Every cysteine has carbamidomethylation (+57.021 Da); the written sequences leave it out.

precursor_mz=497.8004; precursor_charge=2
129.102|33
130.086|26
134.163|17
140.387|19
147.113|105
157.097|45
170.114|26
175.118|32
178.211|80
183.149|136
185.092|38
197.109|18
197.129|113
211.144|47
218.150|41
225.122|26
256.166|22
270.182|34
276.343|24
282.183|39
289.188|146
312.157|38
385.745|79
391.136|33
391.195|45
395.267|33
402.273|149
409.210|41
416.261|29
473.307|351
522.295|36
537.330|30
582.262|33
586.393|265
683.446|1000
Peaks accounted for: 129.102 (y1-H2O), 130.086 (y1-NH3), 147.113 (y1), 157.097 (internal SP-CO), 183.149 (internal PL-CO), 185.092 (internal SP), 197.129 (a2), 211.144 (internal PL), 218.150 (y2), 225.122 (b2), 256.166 (internal ALA), 282.183 (internal PLA), 289.188 (y3), 312.157 (b3), 385.745 (y8^2), 391.195 (b4-H2O), 395.267 (internal PLAL), 402.273 (y4), 409.210 (b4), 473.307 (y5), 522.295 (b5), 586.393 (y6), 683.446 (y7)
Call: (-17.03)-QLSPLALAAK, probability 0.99
PTMs: cyclisation to pyroglutamate on the N-terminus
Chemical formula: C46H79N11O13
Precursor mass error: +0.4 ppm
Share of listed intensity explained: 88%
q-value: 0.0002
Neutral mass: 993.586 Da

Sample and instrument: Species listed for the study: Spodoptera frugiperda and Trichoplusia ni. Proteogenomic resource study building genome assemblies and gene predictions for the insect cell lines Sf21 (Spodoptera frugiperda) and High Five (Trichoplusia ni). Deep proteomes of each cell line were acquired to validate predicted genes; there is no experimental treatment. Recorded for this sample: strain: High Five; material: cells; extract: tryptic peptides, high pH reversed-phase prefractionated; method: MaxQuant Andromeda peak list, HCD FTMS. Digestion: trypsin. Peaks come from MaxQuant's processed lists, in which most multiply charged fragments are given as 1+.